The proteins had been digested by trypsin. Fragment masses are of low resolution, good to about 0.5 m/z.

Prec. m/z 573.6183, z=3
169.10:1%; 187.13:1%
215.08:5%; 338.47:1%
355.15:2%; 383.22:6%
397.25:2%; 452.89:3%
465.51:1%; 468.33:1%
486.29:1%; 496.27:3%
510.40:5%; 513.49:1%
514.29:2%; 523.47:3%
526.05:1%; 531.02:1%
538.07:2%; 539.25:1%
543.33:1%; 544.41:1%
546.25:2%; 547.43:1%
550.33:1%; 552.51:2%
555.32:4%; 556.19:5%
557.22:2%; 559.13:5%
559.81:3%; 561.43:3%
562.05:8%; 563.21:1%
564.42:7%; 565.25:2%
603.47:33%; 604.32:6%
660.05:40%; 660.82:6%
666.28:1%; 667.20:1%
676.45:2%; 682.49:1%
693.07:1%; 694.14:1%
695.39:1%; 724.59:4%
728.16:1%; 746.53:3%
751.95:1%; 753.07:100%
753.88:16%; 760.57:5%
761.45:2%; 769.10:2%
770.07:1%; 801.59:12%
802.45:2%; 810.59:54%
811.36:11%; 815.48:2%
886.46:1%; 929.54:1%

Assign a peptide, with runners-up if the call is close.
1. VDGELWDLDRPFEK 99%

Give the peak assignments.
215.08 → b2
383.22 → b4-H2O
452.89 → y7^2
496.27 → b5-H2O
510.40 → y8^2
603.47 → y9^2
660.05 → y10^2
676.45 → y5
724.59 → y11^2
753.07 → y12^2
801.59 → y13-H2O^2
810.59 → y13^2
815.48 → b7

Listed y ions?
y5, y7, y8, y9, y10, y11, y12 and y13.

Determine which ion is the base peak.
At m/z 753.07 the ion is y12^2, which denotes the last 12 residues (GELWDLDRPFEK), charge 2+.

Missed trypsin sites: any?
None present.

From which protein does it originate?
threonine--tRNA ligase (A0A8W8HP85), residues 112 to 125; number of other genes with the same peptide: 3.